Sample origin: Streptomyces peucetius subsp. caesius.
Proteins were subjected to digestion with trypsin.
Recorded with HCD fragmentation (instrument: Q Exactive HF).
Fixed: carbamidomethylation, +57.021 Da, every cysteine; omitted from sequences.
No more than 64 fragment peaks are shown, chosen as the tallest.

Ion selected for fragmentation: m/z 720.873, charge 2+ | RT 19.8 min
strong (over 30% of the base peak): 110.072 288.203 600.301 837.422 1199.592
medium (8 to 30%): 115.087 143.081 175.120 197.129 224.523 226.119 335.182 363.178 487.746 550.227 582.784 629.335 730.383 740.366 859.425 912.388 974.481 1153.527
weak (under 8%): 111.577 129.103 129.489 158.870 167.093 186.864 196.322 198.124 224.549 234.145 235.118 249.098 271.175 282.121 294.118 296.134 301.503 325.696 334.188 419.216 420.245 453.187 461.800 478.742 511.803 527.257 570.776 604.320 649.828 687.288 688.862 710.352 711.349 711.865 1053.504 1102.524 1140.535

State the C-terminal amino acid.
R, arginine.

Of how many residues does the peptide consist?
A total of 13 residues.

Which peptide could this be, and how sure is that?
AAVPQHPAHEDLR (confidence 99%)

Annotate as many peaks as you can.
110.072 (imm(H)) | 115.087 (a2) | 143.081 (b2) | 175.120 (y1) | 197.129 (internal VP) | 198.124 (internal PQ-CO) | 226.119 (internal PQ) | 235.118 (internal HP) | 271.175 (y2-NH3) | 288.203 (y2) | 363.178 (internal PQH) | 419.216 (y7²⁺) | 478.742 (y8-H2O²⁺) | 487.746 (y8²⁺) | 550.227 (internal PAHED) | 600.301 (y10²⁺) | 604.320 (b6) | 649.828 (y11²⁺) | 711.865 (precursor-H2O²⁺) | 740.366 (y6) | 837.422 (y7) | 974.481 (y8) | 1102.524 (y9) | 1153.527 (b11) | 1199.592 (y10)